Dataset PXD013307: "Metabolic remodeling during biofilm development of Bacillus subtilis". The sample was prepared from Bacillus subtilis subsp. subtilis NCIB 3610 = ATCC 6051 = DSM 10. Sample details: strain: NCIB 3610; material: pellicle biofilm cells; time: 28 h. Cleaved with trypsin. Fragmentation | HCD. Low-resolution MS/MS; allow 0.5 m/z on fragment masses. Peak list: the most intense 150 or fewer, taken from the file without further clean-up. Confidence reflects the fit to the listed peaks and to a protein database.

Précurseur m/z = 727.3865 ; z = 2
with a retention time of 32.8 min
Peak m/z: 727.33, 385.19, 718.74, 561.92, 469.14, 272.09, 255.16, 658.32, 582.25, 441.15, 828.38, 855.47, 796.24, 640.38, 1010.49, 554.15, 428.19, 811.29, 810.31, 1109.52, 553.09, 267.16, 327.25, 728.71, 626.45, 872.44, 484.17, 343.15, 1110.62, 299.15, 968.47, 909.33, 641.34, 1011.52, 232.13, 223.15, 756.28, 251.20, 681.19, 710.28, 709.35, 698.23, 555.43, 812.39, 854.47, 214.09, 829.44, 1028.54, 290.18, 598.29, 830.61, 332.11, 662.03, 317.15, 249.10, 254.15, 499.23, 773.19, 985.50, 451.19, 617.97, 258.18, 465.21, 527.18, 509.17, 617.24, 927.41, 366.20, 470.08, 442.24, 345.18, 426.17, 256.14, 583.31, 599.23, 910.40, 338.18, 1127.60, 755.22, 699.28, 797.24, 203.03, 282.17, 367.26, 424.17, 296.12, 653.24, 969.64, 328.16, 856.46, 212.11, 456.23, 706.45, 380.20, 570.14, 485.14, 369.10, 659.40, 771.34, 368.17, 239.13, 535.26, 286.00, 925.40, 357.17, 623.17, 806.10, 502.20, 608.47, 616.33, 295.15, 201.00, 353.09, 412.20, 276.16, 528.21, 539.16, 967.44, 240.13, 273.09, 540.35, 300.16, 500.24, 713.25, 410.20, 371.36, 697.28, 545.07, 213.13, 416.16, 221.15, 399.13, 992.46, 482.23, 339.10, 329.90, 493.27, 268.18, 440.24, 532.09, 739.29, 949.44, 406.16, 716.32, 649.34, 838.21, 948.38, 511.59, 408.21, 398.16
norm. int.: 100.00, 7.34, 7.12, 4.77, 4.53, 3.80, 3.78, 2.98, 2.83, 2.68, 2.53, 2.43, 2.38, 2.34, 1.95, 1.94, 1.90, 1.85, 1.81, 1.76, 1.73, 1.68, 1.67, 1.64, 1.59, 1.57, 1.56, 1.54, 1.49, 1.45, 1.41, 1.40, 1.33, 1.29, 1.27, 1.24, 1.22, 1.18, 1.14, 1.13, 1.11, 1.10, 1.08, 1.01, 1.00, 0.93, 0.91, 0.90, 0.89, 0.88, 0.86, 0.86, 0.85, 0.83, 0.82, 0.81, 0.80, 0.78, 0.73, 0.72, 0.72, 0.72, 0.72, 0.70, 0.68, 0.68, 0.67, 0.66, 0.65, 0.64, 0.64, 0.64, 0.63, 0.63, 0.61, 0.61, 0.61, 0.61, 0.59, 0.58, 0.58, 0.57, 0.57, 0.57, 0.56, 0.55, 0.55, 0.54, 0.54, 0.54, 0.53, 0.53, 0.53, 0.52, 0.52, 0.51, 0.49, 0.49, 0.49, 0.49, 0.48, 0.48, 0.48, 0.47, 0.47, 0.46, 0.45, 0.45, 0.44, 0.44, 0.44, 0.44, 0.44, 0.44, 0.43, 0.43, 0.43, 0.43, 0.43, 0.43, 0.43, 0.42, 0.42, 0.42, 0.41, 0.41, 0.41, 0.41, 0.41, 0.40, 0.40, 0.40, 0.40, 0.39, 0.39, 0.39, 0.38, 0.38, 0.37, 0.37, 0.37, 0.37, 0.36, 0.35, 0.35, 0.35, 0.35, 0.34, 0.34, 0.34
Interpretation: MAEHIVDLVRDR (prob. 0.99)
Modified residues: none
Mass error: +5.3 ppm
Matched intensity: 18%
Fragment matches: 203.03: b2+; 290.18: y2+; 332.11: b3+; 441.15: a4+; 451.19: b4-H2O+; 469.14: b4+; 470.08: b4+ 13C; 554.15: a5+; 561.92: y9++; 582.25: b5+; 583.31: b5+ 13C; 626.45: y10++; 658.32: y5+; 659.40: y5+ 13C; 662.03: y11++; 681.19: b6+; 718.74: precursor-H2O++; 773.19: y6+; 796.24: b7+; 797.24: b7+ 13C; 854.47: y7-H2O+; 872.44: y7+; 909.33: b8+; 910.40: b8+ 13C; 967.44: y8-H2O+; 985.50: y8+